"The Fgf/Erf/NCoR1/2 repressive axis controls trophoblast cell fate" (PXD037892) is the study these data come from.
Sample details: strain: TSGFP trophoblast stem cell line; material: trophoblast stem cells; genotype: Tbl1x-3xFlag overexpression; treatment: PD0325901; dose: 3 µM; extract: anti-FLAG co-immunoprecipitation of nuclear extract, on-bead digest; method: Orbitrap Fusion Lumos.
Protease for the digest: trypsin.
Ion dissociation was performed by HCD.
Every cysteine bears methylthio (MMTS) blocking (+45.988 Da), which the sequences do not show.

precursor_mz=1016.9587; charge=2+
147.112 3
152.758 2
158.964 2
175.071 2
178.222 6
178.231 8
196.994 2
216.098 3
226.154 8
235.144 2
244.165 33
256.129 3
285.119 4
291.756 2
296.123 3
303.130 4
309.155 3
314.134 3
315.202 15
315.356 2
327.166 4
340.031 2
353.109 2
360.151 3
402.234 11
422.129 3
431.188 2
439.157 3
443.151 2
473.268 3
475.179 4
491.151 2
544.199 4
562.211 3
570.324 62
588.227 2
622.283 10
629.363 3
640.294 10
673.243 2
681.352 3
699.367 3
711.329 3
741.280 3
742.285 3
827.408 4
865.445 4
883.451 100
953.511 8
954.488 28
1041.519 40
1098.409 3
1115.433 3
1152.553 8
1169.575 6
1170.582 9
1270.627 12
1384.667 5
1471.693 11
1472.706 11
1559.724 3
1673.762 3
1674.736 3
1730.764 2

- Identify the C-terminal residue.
  It is lysine (K).

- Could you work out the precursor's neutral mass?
  Neutral mass: 2031.903 Da; formula: (m/z − 1.00728) × 2.

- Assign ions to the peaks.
  y1 147.112, y2 244.165, y3 315.202, y4 402.234, y5 473.268, y6 570.324, y7 699.367, y9 883.451, y10 954.488, y11 1041.519, y12 1169.575, y13 1270.627, y14 1384.667, y15 1471.693, y17 1673.762, y18 1730.764, b2 175.071, b3 303.130, b4 360.151, b5 475.179, b6 562.211, y2-H2O 226.154, y7-H2O 681.352, y9-H2O 865.445, y12-NH3 1152.553, b3-H2O 285.119, b6-H2O 544.199, internal-SQ 216.098, internal-SAP 256.129, internal-PSE-H2O 296.123, internal-PSE 314.134, internal-PASA 327.166, internal-SNTQ 431.188, y15 M+1 1472.706

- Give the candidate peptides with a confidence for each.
  SSQGN[+0.9840]SSNTQSAPSEPASAPK
How sure: 0.98

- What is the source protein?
  Protein kinase C binding protein 1 (Zmynd8, Q80Y82), residues 1121 to 1141.

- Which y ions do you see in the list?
  y1, y2, y3, y4, y5, y6, y7, y9, y10, y11, y12, y13, y14, y15, y17 and y18.

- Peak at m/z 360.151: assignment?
  The signal at m/z 360.151 is annotated b4: the first 4 residues (SSQG), charge 1+.